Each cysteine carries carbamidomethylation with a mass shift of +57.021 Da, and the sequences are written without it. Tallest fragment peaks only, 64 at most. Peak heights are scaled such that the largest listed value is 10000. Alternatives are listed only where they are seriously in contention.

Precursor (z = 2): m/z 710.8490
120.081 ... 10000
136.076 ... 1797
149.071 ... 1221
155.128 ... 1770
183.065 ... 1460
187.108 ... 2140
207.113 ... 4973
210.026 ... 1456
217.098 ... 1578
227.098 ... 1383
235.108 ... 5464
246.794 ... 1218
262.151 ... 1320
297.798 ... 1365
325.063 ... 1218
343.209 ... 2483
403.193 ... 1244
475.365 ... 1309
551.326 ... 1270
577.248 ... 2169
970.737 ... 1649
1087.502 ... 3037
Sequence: FSVSSNDSQNSLK[Label:13C(6)15N(2)] (0.65)
Annotated peaks:
- imm(F), 120.081
- b2, 235.108
- a2, 207.113
- y10, 1087.502
- internal SV, 187.108
- y1, 155.128
- b2-H2O, 217.098
- b4-H2O, 403.193

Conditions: The digestion used trypsin. Note that the data were acquired on Q Exactive Plus with HCD fragmentation.